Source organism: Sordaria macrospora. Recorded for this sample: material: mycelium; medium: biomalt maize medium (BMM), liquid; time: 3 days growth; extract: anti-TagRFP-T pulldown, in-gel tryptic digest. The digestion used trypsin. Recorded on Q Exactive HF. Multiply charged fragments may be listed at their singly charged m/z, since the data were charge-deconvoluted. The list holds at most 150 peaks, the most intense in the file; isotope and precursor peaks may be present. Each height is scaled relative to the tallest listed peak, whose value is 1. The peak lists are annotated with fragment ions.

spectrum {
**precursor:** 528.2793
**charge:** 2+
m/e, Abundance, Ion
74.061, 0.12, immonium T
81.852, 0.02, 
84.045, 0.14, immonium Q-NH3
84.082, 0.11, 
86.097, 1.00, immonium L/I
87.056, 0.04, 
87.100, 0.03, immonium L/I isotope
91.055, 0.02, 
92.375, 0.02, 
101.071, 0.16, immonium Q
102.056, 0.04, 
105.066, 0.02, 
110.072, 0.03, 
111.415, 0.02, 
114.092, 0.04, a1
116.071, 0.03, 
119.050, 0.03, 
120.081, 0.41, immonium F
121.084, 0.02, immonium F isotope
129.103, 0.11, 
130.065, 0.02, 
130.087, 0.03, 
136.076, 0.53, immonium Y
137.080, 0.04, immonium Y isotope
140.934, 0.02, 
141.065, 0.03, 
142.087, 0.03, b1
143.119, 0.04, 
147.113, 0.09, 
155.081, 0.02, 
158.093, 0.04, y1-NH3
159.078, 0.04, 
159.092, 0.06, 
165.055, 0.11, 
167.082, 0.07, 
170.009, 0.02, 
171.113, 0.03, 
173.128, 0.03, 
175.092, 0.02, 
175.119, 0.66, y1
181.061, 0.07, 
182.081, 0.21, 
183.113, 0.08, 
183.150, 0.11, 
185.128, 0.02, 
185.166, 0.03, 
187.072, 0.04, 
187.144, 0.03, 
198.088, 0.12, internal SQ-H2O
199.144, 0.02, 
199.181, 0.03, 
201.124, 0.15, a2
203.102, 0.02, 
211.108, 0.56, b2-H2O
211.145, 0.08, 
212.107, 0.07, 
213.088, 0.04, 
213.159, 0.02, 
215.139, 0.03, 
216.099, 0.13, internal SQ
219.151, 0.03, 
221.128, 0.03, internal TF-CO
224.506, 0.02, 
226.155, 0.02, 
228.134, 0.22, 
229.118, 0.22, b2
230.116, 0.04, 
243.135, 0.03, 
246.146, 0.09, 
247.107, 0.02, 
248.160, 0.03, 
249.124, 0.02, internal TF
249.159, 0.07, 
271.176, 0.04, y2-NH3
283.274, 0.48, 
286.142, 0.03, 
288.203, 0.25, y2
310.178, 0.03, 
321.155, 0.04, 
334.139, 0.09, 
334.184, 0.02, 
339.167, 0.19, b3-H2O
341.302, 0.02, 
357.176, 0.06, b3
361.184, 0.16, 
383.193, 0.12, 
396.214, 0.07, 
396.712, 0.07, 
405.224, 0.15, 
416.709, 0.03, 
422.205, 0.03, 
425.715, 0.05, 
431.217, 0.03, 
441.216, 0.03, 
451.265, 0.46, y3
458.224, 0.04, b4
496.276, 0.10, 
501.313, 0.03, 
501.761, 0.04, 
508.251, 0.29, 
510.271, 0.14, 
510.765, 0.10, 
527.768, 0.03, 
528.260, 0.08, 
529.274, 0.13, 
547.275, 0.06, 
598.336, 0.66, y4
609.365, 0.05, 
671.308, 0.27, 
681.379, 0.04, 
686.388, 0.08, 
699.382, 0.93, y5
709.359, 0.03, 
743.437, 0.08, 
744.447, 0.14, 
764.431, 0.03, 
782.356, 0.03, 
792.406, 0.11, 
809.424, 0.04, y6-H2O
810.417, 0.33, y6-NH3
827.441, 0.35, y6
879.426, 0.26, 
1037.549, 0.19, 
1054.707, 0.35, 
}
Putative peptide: [Formyl]-LSQTFYLR (highly likely, 85%) / LS[Formyl]QTFYLR (less likely, 5%)
PTMs: formylation on the N-terminus
Elemental formula: C49H74N12O14
Calculated mass: 1054.5447 Da
Error: -0.7 ppm
Explained intensity: 54%
Bonds covered: 7 of 7
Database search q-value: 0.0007
Source protein: Linoleate diol synthase (SMACR_09193, A0A8S9A3N1)
Residues: 1105-1112
Protein's organism: Sordaria macrospora
Neutral mass: 1054.544 Da